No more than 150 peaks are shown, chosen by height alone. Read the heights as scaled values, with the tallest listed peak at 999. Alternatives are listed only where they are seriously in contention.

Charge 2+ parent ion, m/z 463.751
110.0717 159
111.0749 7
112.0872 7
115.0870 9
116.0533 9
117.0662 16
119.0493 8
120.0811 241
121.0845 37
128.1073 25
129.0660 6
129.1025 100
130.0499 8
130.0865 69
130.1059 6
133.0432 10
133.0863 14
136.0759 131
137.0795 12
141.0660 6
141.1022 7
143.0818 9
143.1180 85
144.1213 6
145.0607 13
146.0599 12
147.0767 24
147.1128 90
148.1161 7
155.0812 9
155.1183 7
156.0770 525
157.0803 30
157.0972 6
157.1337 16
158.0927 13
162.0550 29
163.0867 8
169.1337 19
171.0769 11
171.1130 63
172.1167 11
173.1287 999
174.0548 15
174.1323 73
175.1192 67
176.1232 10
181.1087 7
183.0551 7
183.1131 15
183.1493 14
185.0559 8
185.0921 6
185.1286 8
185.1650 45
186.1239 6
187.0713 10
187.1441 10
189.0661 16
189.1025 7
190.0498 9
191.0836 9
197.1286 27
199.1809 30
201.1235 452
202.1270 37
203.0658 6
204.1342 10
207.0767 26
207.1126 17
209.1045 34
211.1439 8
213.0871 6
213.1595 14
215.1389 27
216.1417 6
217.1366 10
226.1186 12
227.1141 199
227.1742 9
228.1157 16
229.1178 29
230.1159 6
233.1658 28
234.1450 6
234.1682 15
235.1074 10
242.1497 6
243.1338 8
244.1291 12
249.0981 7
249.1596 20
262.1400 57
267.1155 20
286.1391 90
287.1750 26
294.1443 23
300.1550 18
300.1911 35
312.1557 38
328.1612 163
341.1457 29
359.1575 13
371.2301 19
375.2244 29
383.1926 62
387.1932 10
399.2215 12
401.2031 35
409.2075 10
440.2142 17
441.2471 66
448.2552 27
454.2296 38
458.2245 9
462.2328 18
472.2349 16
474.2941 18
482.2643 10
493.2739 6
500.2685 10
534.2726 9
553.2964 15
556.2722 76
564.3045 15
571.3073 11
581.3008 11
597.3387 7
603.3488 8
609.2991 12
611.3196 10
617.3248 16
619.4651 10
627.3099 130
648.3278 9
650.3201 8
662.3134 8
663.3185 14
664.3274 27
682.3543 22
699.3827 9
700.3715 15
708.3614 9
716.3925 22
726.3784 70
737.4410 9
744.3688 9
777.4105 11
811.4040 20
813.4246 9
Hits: {"SLVADITAH": "99%"}
Mods: none
Elemental formula: C40H67N11O14
Calculated mass: 925.4869 Da
Explained intensity: 62%
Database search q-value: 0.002
Protein: Beta-hexosaminidase (fdl, B1P868)
Species: Spodoptera frugiperda
Observed mass: 925.487 Da
Specificity: one end was not made by the enzyme
Annotated peaks: 173.1287: a2 | 156.0770: y1 | 201.1235: b2 | 227.1141: y2 | 328.1612: y3 | 110.0717: imm(H) | 627.3099: y6 | 286.1391: internal VAD | 143.1180: internal VA-CO | 556.2722: y5 | 174.1323: a2+i | 726.3784: y7 | 441.2471: y4 | 171.1130: internal VA | 185.1650: internal LV-CO | 202.1270: b2+i | 300.1911: b3 | 401.2031: internal ADIT | 209.1045: y2-H2O | 157.0803: y1+i | 229.1178: internal DI | 215.1389: internal IT | 197.1286: internal IT-H2O | 371.2301: b4 | 300.1550: internal ADI | 228.1157: y2+i | 183.1131: b2-H2O | 213.1595: internal LV | 609.2991: y6-H2O | 399.2215: internal LVAD | 172.1167: internal VA+i | 187.0713: internal AD | 187.1441: internal IT-CO | 708.3614: y7-H2O | 111.0749: imm(H)+i | 144.1213: internal VA-CO+i | 216.1417: internal IT+i

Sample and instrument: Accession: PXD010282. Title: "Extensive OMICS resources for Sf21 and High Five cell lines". Species listed for the study: Spodoptera frugiperda and Trichoplusia ni. Conditions of this sample: strain: Sf21; material: cells; extract: tryptic peptides, high pH reversed-phase prefractionated; method: MaxQuant Andromeda peak list, HCD FTMS. Digestion was done with trypsin. Multiply charged fragments may be listed at their singly charged m/z, since the data were charge-deconvoluted.